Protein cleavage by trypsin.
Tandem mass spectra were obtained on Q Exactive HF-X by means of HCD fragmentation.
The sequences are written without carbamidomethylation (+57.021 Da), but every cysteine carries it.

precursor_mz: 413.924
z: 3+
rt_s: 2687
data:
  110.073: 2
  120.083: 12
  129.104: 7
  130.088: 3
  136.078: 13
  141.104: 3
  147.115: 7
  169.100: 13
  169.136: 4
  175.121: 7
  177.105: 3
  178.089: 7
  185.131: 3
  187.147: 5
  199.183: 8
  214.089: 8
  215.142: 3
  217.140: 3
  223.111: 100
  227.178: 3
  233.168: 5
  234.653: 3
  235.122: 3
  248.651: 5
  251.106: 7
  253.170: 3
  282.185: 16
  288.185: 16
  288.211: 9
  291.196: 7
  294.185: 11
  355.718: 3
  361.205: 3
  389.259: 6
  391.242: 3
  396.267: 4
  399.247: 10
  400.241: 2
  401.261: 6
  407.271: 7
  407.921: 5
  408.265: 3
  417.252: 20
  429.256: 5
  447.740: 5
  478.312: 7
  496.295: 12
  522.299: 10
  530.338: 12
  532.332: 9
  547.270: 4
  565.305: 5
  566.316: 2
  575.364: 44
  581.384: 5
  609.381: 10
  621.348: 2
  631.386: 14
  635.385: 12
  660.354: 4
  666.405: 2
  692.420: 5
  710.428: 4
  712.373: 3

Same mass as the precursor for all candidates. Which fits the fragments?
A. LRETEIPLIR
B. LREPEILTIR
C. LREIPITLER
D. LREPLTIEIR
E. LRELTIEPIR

D, i.e. LREPLTIEIR. The number of matched b and y ions is 1 for A, 3 for B, 4 for C, 9 for D and 1 for E.

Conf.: confident
Explained peaks:
175.121 → y1+
248.651 → b4++
253.170 → b2-NH3+
288.211 → y2+
355.718 → b6++
407.921 → parent-H2O+++
417.252 → y3+
496.295 → b4+
530.338 → y4+
581.384 → a5+
609.381 → b5+
631.386 → y5+
692.420 → b6-H2O+
710.428 → b6+